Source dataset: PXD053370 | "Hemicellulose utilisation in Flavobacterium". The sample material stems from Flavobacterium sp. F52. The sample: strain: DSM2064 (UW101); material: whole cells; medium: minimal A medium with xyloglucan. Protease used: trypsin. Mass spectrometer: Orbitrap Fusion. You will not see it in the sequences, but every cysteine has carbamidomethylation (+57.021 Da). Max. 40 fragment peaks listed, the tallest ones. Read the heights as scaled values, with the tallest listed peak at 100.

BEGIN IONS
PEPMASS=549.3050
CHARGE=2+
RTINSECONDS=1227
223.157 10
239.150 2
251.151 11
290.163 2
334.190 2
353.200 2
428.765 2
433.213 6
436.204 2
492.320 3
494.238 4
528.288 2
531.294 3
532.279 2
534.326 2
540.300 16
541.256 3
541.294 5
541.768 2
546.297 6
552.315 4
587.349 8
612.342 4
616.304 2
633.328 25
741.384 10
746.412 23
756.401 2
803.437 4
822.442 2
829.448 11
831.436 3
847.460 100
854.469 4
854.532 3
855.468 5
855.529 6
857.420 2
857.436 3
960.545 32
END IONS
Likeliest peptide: HLTLSISGNR
P(correct): 99%
Other contenders: none
Formula: C46H80N16O15; Theoretical neutral mass: 1096.5989 Da; Bonds covered: 6 of 9; Order taken from the database: S7-R10
Annotation:
433.213,y4
546.297,y5
633.328,y6
746.412,y7
847.460,y8
960.545,y9
251.151,b2
552.315,b5
528.288,y5-H2O
616.304,y6-NH3
829.448,y8-H2O
223.157,a2
540.300,p-H2O++